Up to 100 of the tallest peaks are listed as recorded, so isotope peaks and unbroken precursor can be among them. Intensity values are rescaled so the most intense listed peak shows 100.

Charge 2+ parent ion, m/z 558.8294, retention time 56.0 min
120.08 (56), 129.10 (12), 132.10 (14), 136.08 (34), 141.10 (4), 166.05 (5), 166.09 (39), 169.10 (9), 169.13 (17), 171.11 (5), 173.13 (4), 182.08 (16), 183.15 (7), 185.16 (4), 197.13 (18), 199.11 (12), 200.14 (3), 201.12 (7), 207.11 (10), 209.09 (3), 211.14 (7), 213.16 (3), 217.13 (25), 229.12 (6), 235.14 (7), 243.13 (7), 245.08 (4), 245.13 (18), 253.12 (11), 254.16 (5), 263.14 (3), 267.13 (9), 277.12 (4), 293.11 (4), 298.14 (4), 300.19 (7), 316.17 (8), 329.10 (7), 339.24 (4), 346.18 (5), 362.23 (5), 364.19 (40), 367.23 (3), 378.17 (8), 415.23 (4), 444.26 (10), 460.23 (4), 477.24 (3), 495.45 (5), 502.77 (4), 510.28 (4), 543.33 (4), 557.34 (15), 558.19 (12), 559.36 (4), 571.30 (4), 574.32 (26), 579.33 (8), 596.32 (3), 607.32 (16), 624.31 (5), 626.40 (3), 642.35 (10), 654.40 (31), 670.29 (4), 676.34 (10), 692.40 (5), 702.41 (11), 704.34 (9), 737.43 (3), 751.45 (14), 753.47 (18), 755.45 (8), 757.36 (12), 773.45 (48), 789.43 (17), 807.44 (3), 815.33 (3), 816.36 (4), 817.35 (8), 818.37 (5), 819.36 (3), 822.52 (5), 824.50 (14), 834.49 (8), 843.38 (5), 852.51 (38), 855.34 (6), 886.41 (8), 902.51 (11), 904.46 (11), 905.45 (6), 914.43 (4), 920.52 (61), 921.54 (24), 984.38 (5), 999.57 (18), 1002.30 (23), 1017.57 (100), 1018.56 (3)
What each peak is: y1+ 166.09; y2+ 267.13; y3+ 364.19; y5+ 574.32; y6+ 702.41; y7+ 773.45; y8+ 920.52; y9+ 1017.57; b2+ 197.13; b4+ 415.23; b5+ 543.33; b7+ 753.47; y3-H2O+ 346.18; y7-H2O+ 755.45; y8-H2O+ 902.51; y9-H2O+ 999.57; a2+ 169.13; int PT-CO 171.11; int PL-CO 183.15; int PT 199.11; int AK 200.14; int PL 211.14; int PF-CO 217.13; int PF 245.13; int PFA 316.17; int KPL 339.24; int PFAK 444.26; int PFAKPL 654.40; Imm-F 120.08
Proposed peptides:
1. VPFAKPLPTF (high)
Cleavages seen: 8 of 9 | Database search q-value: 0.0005 | Protein: E1A-binding protein p400 (EP400, Q96L91) | Residues: 2345-2354 | Organism: Homo sapiens

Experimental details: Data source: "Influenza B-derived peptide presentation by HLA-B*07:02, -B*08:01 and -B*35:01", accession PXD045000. The biological material was derived from Homo sapiens. Experimental condition: strain: C1R.B*35:01; material: B-lymphoblastoid cells; genotype: transfected with HLA-B*35:01; treatment: uninfected; extract: HLA class I peptides immunopurified with W6/32 antibody; fraction: pool 7. No protease was used to prepare these peptides. The peptides were measured on Q Exactive.